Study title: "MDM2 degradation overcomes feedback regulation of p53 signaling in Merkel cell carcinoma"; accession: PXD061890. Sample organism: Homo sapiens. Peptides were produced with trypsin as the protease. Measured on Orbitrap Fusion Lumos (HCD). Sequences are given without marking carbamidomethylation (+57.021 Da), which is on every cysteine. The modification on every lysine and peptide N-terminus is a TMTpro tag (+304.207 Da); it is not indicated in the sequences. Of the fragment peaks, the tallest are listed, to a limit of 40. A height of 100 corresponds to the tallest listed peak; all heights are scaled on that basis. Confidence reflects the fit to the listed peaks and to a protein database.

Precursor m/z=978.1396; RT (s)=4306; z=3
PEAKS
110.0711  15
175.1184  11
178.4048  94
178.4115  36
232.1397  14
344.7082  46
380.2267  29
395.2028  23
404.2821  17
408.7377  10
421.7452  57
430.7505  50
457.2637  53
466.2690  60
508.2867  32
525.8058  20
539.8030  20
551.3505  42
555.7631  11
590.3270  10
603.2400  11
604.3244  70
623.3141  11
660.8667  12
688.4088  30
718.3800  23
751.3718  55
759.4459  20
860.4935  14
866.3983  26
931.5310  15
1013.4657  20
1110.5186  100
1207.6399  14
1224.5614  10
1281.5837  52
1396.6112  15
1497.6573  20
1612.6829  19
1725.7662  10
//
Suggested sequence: VFHATAFELDTDGNPFDQDIYGR
Chance of being right: 99%
Modifications: only the fixed ones
Molecular formula: C126[13C]7H191N31[15N]2O42
Calculated mass: 2931.4000 Da
Mass error: -1.0 ppm
Matched intensity: 86%
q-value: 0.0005
Organism: Homo sapiens
Precursor neutral mass: 2931.397 Da
Termini: one end was not made by the enzyme
Order taken from the database: none
Matched peaks: 110.0711 is imm. H, 175.1184 is y1+, 232.1397 is y2+, 344.7082 is b3++, 380.2267 is b4++, 395.2028 is y3+, 404.2821 is b1+, 421.7452 is b5-H2O++, 430.7505 is b5++, 457.2637 is b6-H2O++, 466.2690 is b6++, 508.2867 is y4+, 539.8030 is b7++, 551.3505 is b2+, 555.7631 is y9++, 603.2400 is internal PFDQD, 604.3244 is b8++, 623.3141 is y5+, 660.8667 is b9++, 688.4088 is b3+, 718.3800 is b10++, 751.3718 is y6+, 759.4459 is b4+, 860.4935 is b5+, 866.3983 is y7+, 931.5310 is b6+, 1013.4657 is y8+, 1110.5186 is y9+, 1207.6399 is b8+, 1224.5614 is y10+, 1281.5837 is y11+, 1396.6112 is y12+, 1497.6573 is y13+, 1612.6829 is y14+, 1725.7662 is y15+